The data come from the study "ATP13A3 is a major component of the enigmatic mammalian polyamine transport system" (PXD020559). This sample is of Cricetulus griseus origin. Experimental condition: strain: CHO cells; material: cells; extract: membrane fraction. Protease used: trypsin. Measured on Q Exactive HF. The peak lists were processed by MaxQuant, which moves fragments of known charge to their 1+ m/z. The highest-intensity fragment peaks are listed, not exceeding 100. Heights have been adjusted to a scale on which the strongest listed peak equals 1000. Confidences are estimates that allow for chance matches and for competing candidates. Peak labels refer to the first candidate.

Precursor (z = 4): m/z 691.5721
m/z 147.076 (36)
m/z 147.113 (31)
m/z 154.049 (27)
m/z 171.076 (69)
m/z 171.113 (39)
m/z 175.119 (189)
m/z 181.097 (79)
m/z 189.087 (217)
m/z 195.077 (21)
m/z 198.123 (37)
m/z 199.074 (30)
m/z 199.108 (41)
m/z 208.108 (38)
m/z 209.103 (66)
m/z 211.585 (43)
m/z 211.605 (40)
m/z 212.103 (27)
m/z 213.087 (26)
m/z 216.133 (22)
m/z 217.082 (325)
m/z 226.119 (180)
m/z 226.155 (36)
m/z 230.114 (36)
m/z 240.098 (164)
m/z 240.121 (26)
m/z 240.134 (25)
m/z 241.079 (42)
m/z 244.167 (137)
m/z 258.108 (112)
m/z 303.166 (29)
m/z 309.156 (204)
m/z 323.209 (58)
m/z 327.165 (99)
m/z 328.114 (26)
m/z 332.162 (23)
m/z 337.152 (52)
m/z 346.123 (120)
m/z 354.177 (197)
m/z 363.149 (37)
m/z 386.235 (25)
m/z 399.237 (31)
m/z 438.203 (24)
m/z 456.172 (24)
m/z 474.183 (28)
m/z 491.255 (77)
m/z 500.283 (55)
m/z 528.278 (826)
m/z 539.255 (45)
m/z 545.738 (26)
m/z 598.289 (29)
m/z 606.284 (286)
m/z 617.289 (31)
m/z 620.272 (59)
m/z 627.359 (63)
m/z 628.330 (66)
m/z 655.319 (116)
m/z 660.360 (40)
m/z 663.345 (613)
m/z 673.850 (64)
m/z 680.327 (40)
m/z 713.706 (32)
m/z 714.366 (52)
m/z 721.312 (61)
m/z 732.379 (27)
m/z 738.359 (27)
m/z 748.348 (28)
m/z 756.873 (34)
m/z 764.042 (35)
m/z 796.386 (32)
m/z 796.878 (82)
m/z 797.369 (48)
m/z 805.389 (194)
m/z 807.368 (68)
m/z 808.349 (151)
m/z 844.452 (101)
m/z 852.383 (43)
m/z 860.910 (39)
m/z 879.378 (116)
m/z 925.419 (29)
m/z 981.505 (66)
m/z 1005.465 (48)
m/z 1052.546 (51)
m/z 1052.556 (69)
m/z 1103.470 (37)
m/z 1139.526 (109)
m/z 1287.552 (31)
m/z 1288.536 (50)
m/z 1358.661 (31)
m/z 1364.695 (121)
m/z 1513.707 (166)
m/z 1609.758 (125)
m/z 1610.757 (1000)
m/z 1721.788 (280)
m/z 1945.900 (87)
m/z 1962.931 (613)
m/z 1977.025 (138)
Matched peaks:
  175.119 y1+
  606.284 y6+
  721.312 y7+
  808.349 y8+
  879.378 y9+
  1103.470 y11+
  1288.536 y13+
  1513.707 y15+
  1610.757 y16+
  655.319 y19+++
  764.042 y22+++
  217.082 b2+
  346.123 b3+
  474.183 b4+
  738.359 b13++
  748.348 y15-H2O++
  796.878 y16-H2O++
  797.369 y16-NH3++
  1721.788 y17-NH3+
  860.910 y17-H2O++
  925.419 y18-NH3++
  1945.900 y19-H2O+
  199.074 b2-H2O+
  328.114 b3-H2O+
  456.172 b4-H2O+
  189.087 a2+
  309.156 internal QPT-H2O
  323.209 internal PPK
  327.165 internal QPT
  354.177 internal QPQ
Possible identities:
1. SEEQPTQPQQPPKGQSHASN(deam)GTGTDR | 0.99
Intensity explained: 42%; Source protein: GRAM domain containing 4 (Gramd4, A0A8C2LCB4); Neutral mass: 2762.259 Da